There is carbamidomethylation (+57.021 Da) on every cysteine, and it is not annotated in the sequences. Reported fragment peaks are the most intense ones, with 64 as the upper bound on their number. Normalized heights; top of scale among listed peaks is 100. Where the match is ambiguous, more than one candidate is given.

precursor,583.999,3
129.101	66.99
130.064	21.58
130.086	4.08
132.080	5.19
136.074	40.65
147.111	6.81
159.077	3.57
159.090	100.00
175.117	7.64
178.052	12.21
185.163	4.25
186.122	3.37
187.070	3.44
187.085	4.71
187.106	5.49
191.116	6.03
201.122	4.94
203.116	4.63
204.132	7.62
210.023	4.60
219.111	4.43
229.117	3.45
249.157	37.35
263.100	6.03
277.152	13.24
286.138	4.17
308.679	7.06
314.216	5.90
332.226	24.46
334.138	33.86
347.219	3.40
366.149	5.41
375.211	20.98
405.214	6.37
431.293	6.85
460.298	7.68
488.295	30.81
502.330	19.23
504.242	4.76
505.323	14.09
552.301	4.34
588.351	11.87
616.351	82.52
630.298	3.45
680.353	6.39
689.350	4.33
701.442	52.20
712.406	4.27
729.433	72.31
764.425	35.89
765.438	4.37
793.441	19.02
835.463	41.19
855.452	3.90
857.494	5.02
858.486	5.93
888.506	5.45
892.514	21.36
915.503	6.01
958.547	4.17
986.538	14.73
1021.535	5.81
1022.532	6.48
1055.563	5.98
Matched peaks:
* 129.101 = y1-H2O
* 130.086 = y1-NH3
* 147.111 = y1
* 159.077 = internal DA-CO
* 159.090 = imm W
* 186.122 = y2-H2O
* 187.070 = internal DA
* 187.106 = y2-NH3
* 191.116 = internal AF-CO
* 204.132 = y2
* 219.111 = internal AF
* 263.100 = internal FD
* 286.138 = internal DAV
* 308.679 = b5++
* 314.216 = y3-H2O
* 332.226 = y3
* 334.138 = internal AFD
* 347.219 = a3
* 375.211 = b3
* 431.293 = y4
* 460.298 = a4
* 488.295 = b4
* 502.330 = y5
* 588.351 = a5
* 616.351 = b5
* 701.442 = a6
* 712.406 = b6-NH3
* 729.433 = b6
* 764.425 = y7
* 835.463 = y8
* 915.503 = b7
* 958.547 = a8
* 986.538 = b8
* 1021.535 = y9
* 1022.532 = y9 isotope
Leading candidate: RAFIQLWAFDAVKGK
Est. probability: 99%
Competing matches: none
Formula: C84H128N22O19; Calculated monoisotopic mass: 1748.9726 Da; Cleavages seen: 11 of 14; Order not fixed by the main ion series: R1-F3, F9-D10

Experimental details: Origin (species): Homo sapiens. Recorded for this sample: material: urine; method: MStern blot, Q Exactive, 75 min gradient, DDA. The method of fragmentation was HCD.